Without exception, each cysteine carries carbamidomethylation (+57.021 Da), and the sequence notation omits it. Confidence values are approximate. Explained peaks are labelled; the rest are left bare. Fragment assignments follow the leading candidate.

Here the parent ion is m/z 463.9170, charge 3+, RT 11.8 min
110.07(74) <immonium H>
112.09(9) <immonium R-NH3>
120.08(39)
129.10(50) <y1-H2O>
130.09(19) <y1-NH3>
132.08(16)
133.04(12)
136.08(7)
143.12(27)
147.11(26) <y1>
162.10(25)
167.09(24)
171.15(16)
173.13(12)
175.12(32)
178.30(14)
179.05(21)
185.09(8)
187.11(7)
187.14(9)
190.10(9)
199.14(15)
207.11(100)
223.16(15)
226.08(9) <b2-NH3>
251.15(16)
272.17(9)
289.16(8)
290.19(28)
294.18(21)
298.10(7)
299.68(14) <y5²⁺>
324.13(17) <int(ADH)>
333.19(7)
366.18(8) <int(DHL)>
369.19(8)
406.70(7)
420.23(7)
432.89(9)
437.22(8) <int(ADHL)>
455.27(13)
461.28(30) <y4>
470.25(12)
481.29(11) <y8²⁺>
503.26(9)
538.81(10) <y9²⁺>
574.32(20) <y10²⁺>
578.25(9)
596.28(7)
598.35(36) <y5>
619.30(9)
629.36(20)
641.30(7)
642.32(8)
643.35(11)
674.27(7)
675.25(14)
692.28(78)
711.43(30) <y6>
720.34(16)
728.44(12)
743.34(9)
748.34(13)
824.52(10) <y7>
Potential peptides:
1) NQADHLIHGTRK - 0.99
Modified residues: none
Chemical formula: C58H96N22O18
Bond coverage: 8 of 11
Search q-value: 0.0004
Neutral mass: 1388.729 Da
Residues whose order the peaks leave open: N1-Q2, G9-R11

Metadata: Proteins were cut into peptides with trypsin. Instrument used: Orbitrap Fusion Lumos. Fragmentation used: HCD.